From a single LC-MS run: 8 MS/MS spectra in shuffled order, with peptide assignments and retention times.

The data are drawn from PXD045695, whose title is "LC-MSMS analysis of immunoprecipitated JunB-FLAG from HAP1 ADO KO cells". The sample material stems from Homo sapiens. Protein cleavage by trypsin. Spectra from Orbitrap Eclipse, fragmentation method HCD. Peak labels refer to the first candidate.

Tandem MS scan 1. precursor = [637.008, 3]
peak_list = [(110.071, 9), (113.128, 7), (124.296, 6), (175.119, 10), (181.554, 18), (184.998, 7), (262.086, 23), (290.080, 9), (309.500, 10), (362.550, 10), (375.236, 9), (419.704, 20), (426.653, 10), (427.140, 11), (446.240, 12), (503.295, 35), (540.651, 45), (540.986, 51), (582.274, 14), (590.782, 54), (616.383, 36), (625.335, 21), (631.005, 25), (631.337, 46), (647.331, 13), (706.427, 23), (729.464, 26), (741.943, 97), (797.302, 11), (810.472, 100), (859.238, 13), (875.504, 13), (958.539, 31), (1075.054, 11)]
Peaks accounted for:
y1	175.12
y3	375.24
y4	503.30
y5	616.38
y6	729.46
y8	958.54
y12++	706.43
y13++	741.94
y14++	810.47
y14+++	540.65
b2	290.08
b3	427.14
b7++	419.70
b10++	590.78
b11++	647.33
b10-NH3++	582.27
a2	262.09
prec-H2O+++	631.01
prec-NH3+++	631.34
immonium H	110.07
y14+++ M+1	540.99
Peptide call: C[Carbamidomethyl]EHAARIINDLLQSLR (confidence 99%)
RT (min): 61.6

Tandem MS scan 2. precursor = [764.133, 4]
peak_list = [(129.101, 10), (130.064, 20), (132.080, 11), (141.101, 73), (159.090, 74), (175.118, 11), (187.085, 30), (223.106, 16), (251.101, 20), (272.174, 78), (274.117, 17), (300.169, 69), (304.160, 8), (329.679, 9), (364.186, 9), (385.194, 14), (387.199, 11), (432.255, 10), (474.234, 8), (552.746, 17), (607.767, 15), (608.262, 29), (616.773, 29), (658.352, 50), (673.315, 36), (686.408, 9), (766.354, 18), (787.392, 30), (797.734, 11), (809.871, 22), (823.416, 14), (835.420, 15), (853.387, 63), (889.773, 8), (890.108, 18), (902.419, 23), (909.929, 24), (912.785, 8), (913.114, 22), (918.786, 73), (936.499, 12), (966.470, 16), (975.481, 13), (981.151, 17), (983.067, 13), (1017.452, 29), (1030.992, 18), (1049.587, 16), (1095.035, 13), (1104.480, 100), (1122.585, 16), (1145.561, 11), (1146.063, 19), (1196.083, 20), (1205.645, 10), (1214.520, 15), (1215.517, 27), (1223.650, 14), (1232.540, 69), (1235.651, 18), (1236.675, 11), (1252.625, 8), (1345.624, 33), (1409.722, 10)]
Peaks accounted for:
y1	175.12
y2	304.16
y3	432.26
y5	658.35
y5++	329.68
y6	787.39
y7	902.42
y8	1017.45
y9	1104.48
y9++	552.75
y10	1232.54
y10++	616.77
y11	1345.62
y11++	673.32
y12++	766.35
y13++	809.87
y14++	853.39
y15++	909.93
y16++	966.47
y17++	1030.99
y18++	1095.04
y19++	1145.56
y20++	1196.08
y20+++	797.73
y21++	1252.63
y21+++	835.42
y22+++	889.77
y23+++	918.79
b2	300.17
b3	387.20
b9	1122.59
b10	1235.65
y6-H2O++	385.19
y10-H2O	1214.52
y10-NH3	1215.52
y10-H2O++	607.77
y10-NH3++	608.26
a2	272.17
internal SY-CO	223.11
internal SY	251.10
internal WS	274.12
internal SYL	364.19
internal LSSW	474.23
immonium W	159.09
y22+++ M+1	890.11
y19++ M+1	1146.06
Peptide call: LWSYLTTKELLSSWLQSDDEPEKER (confidence 99%)
RT (min): 65.6

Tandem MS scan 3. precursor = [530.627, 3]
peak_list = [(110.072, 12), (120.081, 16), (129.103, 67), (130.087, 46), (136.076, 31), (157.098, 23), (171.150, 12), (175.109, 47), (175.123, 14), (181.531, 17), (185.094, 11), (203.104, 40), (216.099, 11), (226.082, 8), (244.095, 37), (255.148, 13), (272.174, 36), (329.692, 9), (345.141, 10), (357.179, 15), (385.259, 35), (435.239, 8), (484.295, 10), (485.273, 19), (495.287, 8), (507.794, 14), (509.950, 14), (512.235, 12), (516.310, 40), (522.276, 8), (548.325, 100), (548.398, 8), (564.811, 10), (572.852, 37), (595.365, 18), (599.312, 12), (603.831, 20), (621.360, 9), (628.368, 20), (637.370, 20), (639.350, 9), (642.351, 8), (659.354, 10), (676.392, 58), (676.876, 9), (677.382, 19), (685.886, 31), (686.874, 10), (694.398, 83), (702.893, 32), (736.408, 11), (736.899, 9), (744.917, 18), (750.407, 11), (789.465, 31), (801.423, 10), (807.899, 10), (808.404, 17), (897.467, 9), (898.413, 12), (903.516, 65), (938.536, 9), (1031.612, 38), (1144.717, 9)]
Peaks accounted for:
y1	175.12
y2	272.17
y3	385.26
y4	548.33
y5	676.39
y6	789.47
y7	903.52
y8	1031.61
y8++	516.31
y9++	572.85
y10++	637.37
y11++	694.40
y12++	744.92
b2	203.10
b7	801.42
y2-NH3	255.15
y5-NH3	659.35
y8-NH3++	507.79
y10-H2O++	628.37
y11-NH3++	685.89
y12-NH3++	736.41
b2-H2O	185.09
b8-NH3	897.47
a2	175.11
internal TN	216.10
internal NE	244.10
internal TNE	345.14
internal NEI	357.18
internal KNLQ	484.30
internal NEIK	485.27
immonium Y	136.08
Peptide call: TTNEIKNLQYLPR (confidence 99%)
RT (min): 38.9

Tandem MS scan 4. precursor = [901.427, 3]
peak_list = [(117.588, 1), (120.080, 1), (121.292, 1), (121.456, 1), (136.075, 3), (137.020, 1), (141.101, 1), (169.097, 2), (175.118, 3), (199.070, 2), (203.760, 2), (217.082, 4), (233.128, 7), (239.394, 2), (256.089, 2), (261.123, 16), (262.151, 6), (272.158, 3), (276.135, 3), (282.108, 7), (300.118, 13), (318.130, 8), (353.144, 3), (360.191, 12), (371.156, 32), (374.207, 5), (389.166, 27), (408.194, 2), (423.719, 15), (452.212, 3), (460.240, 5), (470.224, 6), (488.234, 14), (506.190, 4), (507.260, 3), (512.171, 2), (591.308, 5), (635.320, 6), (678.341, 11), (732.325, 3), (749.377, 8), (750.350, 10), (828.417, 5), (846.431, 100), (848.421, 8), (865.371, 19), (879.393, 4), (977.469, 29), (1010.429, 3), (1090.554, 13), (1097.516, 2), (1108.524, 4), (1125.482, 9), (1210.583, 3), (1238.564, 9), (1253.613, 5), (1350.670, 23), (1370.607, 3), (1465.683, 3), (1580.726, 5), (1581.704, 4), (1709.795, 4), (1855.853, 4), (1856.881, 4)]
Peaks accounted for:
y1	175.12
y2	262.15
y5	591.31
y6	678.34
y7	749.38
y8	846.43
y8++	423.72
y9	977.47
y10	1090.55
y11	1253.61
y12	1350.67
y14	1580.73
y16	1855.85
b2	217.08
b3	318.13
b4	389.17
b5	488.23
y8-H2O	828.42
b2-H2O	199.07
b3-H2O	300.12
b4-H2O	371.16
b5-H2O	470.22
a5	460.24
internal PA-CO	141.10
internal PA	169.10
internal PY-CO	233.13
internal PY	261.12
internal TAV	272.16
internal FQ	276.14
internal VPY	360.19
internal PYL	374.21
internal YLM	408.19
internal FQDD	506.19
internal PYVF	507.26
internal PYVFQ	635.32
immonium F	120.08
immonium Y	136.08
Peptide call: DTTAVPYVFQDDPYLMPASSLESR (confidence 99%)
RT (min): 67.1

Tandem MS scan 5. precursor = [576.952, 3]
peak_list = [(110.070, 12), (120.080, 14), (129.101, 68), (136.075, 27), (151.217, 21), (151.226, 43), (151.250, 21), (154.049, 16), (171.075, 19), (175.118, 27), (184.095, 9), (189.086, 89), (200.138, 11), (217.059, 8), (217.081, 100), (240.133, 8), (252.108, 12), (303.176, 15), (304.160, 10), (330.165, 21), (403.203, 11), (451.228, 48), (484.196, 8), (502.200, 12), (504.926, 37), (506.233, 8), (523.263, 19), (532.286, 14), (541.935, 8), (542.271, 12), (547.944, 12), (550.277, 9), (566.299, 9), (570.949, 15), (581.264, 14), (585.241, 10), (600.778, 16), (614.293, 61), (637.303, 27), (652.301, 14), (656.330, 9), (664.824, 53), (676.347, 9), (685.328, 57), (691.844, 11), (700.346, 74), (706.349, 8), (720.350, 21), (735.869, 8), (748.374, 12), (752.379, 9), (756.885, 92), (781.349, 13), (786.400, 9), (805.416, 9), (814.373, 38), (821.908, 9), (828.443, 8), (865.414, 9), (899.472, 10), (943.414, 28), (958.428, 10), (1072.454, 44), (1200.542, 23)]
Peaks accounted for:
y1	175.12
y2	304.16
y3	451.23
y4	614.29
y5	685.33
y6	814.37
y7	943.41
y8	1072.45
y9	1200.54
y9++	600.78
y10++	664.82
y11++	700.35
y12++	756.89
y12+++	504.93
b2	217.08
b3	330.17
y12-NH3++	748.37
a2	189.09
prec-H2O+++	570.95
internal AK	200.14
immonium F	120.08
immonium Y	136.08
Peptide call: SELAKKEEEAYFER (confidence 99%)
RT (min): 27.8

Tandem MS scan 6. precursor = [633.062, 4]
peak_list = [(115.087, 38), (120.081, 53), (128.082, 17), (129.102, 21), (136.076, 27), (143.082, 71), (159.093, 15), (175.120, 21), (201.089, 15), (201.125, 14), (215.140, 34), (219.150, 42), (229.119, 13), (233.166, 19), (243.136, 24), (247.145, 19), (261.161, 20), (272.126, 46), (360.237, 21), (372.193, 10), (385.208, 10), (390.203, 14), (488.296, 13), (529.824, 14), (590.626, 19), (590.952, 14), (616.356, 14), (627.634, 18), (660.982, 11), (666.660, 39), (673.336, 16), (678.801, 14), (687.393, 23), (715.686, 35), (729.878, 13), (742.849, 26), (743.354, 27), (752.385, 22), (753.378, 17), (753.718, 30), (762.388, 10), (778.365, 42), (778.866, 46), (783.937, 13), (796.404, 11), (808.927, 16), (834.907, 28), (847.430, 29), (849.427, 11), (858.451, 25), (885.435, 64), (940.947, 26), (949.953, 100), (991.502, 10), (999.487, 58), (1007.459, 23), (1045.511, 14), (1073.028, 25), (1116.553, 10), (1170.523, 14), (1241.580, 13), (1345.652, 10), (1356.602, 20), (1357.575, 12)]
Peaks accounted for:
y1	175.12
y3	360.24
y4	488.30
y5	616.36
y6	687.39
y7	847.43
y8	1007.46
y9	1170.52
y10	1241.58
y11	1356.60
y11++	678.80
y12++	742.85
y13++	778.37
y14++	834.91
y15++	885.44
y15+++	590.63
y16++	949.95
y17++	999.49
y17+++	666.66
y18++	1073.03
y18+++	715.69
y19+++	753.38
y20+++	796.40
b2	143.08
b3	272.13
b4	385.21
y16-H2O++	940.95
a2	115.09
internal AE	201.09
internal VE-CO	201.13
internal TI	215.14
internal FV-CO	219.15
internal VE	229.12
internal LF-CO	233.17
internal EL	243.14
internal FV	247.15
internal LF	261.16
internal ELF-H2O	372.19
internal ELF	390.20
immonium F	120.08
immonium Y	136.08
y12++ M+1	743.35
y19+++ M+1	753.72
y13++ M+1	778.87
Peptide call: AAELFVETIAKDAYC[Carbamidomethyl]C[Carbamidomethyl]AQQGKR (confidence 99%)
RT (min): 60.2

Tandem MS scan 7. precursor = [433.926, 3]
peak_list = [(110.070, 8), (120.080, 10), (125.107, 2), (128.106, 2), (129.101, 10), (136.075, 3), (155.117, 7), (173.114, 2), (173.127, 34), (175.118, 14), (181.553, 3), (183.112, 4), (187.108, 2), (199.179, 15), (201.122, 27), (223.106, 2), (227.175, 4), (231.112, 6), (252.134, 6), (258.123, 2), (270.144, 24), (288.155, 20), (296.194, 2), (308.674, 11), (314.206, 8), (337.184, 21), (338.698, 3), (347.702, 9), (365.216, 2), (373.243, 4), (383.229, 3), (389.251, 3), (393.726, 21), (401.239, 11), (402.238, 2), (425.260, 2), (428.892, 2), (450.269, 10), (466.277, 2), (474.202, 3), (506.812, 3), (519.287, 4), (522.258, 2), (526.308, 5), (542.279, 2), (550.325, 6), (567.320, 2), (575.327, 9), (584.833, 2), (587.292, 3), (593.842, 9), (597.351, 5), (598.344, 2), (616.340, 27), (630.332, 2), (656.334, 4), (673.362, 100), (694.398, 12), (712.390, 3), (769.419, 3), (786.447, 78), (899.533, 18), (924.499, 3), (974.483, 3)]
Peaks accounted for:
y1	175.12
y4	519.29
y5	616.34
y5++	308.67
y6	673.36
y6++	337.18
y7	786.45
y7++	393.73
y8	899.53
y8++	450.27
y9++	506.81
y10++	550.33
y11++	593.84
b2	201.12
b3	288.16
b4	401.24
y6-NH3	656.33
y7-NH3	769.42
y11-H2O++	584.83
b2-H2O	183.11
b3-H2O	270.14
b4-H2O	383.23
a2	173.13
a4	373.24
internal LI-CO	199.18
internal LI	227.18
internal SLI-H2O	296.19
internal SLI	314.21
Peptide call: LSSLIIGPSKER (confidence 99%)
RT (min): 32.6

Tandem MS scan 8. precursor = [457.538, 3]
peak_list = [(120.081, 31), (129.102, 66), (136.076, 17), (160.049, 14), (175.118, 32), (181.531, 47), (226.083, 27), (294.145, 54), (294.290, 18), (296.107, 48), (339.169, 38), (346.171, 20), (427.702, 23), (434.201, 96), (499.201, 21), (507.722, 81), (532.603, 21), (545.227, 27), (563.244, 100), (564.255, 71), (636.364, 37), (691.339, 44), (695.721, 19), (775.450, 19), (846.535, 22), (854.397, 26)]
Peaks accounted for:
y1	175.12
y4	434.20
y5	563.24
y6	691.34
y6++	346.17
y7	854.40
y7++	427.70
y8++	507.72
y9++	564.26
y5-H2O	545.23
b2-H2O	226.08
b3-H2O	339.17
b4-H2O	499.20
immonium Y	136.08
Peptide call: ENLC[Carbamidomethyl]YKEGSDR (confidence 99%)
RT (min): 18.8